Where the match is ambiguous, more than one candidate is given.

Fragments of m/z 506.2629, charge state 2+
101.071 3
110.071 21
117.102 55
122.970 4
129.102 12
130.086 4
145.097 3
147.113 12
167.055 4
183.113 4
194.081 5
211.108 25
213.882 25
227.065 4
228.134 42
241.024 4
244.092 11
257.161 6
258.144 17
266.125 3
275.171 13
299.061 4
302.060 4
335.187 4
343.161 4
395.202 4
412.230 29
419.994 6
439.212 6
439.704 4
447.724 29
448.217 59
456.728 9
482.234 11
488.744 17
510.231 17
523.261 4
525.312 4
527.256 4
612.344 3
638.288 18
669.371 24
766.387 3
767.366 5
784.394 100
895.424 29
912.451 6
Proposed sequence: VQN[+0.9840]GSLHQK
Match confidence: possible, 50%
Other possibilities: VQN[+0.9840]GSIHQK - possible, 50%
These differ only by I and L, which have the same mass.
Labelled peaks (first sequence):
101.07 → imm(Q)
110.07 → imm(H)
129.10 → y1-H2O
130.09 → y1-NH3
147.11 → y1
211.11 → b2-NH3
228.13 → b2
244.09 → int(QN[+0.9840])
257.16 → y2-H2O
258.14 → y2-NH3
266.13 → int(HQ)
275.17 → y2
335.19 → y6++
343.16 → b3
395.20 → y3-NH3
412.23 → y3
447.72 → y8-H2O++
448.22 → y8-NH3++
456.73 → y8++
525.31 → y4
612.34 → y5
669.37 → y6
766.39 → y7-H2O
767.37 → y7-NH3
784.39 → y7
895.42 → y8-NH3
912.45 → y8

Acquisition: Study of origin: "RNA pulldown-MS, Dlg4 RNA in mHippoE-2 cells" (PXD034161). The sample was obtained from Mus musculus. Recorded for this sample: strain: mHippoE-2; material: hippocampal cell line lysate; extract: RNA pulldown, streptavidin-agarose, biotin elution. The peptides come from proteins digested with trypsin. Tandem mass spectra were obtained on Q Exactive HF.